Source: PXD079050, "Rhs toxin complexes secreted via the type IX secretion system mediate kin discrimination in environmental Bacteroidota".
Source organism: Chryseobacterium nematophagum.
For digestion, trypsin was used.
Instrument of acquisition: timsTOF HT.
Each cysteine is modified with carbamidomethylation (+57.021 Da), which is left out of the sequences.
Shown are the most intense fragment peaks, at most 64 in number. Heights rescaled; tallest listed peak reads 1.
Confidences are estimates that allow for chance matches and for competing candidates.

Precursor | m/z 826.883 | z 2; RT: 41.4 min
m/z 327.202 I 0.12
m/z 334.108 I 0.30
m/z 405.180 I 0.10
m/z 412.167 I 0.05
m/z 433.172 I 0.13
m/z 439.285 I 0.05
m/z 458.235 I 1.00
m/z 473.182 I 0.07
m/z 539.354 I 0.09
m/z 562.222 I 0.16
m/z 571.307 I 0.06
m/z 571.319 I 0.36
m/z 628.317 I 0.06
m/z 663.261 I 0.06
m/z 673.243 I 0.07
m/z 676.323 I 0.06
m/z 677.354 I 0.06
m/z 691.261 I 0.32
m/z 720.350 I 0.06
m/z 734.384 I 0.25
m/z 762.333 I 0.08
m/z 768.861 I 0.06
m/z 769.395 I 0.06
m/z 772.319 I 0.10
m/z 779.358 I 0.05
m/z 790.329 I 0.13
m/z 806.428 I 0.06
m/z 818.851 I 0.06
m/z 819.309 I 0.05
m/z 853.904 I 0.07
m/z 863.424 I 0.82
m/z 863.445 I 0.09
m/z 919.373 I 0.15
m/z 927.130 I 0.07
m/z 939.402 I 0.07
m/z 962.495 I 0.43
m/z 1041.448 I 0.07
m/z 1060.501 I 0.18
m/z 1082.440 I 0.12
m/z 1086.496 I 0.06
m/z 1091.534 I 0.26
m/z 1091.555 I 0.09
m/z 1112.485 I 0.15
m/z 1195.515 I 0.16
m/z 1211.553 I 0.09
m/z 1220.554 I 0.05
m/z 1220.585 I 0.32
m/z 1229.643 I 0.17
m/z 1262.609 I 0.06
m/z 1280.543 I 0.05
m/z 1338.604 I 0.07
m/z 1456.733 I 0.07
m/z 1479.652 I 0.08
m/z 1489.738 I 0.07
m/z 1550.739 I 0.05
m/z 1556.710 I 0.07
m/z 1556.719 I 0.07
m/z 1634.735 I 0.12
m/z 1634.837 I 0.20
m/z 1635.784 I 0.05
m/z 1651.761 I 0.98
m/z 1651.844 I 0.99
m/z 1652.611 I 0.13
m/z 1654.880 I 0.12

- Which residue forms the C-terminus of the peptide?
  Arginine, R.

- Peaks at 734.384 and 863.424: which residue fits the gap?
  Subtraction gives 129.040, which matches the residue mass of glutamate (E) (129.043).

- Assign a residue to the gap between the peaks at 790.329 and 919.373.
  Subtraction gives 129.044, which matches the residue mass of glutamate (E) (129.043).

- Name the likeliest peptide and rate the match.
  SMDVEEVEYLPEGR (prob. 0.99)

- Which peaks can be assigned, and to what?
  458.235 y4
571.319 y5
734.384 y6
863.424 y7
962.495 y8
1091.534 y9
1220.585 y10
334.108 b3
433.172 b4
562.222 b5
691.261 b6
790.329 b7
919.373 b8
1082.440 b9
1195.515 b10
673.243 b6-H2O
772.319 b7-H2O
405.180 a4
663.261 a6
762.333 a7

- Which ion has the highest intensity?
  Ion: y4. m/z: 458.235. Corresponds to the last 4 residues (PEGR), charge 1+.